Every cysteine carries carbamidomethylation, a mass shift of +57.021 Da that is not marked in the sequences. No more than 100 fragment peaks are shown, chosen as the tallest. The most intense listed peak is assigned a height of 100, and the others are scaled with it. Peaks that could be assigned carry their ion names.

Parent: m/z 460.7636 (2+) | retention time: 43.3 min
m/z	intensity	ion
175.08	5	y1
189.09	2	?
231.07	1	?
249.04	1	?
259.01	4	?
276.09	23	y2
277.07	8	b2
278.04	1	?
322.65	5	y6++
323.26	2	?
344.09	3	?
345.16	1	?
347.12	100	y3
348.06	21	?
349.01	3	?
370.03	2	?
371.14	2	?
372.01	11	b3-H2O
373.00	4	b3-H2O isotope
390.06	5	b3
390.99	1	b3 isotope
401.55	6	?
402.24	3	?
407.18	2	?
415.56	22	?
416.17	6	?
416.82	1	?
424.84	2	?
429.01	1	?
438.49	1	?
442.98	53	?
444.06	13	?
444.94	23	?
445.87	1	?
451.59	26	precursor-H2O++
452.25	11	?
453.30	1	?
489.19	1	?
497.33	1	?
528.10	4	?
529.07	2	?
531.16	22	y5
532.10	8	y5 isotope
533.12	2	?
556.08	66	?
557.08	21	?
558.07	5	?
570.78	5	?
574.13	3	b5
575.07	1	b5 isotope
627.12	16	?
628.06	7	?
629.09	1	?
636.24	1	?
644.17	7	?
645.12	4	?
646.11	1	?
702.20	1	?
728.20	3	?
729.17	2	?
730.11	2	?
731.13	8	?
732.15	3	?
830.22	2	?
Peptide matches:
* EFIALATR [secure, 99%]
Modifications: none
Molecular formula: C42H69N11O12
Precursor error: -0.1 ppm
Backbone bonds with an ion: 5 of 7
Precursor neutral mass: 919.513 Da

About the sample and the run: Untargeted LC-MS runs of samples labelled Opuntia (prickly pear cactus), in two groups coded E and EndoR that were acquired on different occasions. enzyme=trypsin. Fragment ions were generated by CID. Low-resolution MS/MS; allow 0.5 m/z on fragment masses.